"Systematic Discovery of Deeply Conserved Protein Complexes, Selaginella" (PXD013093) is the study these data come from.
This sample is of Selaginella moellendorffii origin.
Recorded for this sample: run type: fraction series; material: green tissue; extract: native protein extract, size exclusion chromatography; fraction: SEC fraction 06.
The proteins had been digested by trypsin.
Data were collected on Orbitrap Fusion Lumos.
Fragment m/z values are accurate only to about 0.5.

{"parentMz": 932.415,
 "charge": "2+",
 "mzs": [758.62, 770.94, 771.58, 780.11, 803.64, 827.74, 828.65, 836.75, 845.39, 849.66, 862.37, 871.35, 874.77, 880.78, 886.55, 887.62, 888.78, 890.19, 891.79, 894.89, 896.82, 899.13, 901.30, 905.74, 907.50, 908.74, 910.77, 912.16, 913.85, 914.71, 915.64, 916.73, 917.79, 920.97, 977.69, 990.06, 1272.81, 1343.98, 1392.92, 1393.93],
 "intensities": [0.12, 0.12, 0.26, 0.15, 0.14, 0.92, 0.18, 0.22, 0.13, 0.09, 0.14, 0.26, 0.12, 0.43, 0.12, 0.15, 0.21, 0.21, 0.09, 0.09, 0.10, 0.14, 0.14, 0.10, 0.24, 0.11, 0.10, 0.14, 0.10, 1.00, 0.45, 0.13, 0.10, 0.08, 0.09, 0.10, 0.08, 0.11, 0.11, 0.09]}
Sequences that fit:
* SSPEASAQEQQEANTLSS, 0.90
Mods: none
Elemental formula: C73H118N22O35
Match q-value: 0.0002
Taxon: Selaginella moellendorffii
Precursor neutral mass: 1862.815 Da
Order not fixed by the main ion series: S1-A5, S6-Q8, Q11-E12, N14-S18
What each peak is: 849.66: y8, 977.69: y9, 1392.92: y13, 758.62: b8, 887.62: b9, 1272.81: b12, 1343.98: b13, 1393.93: y13 iso1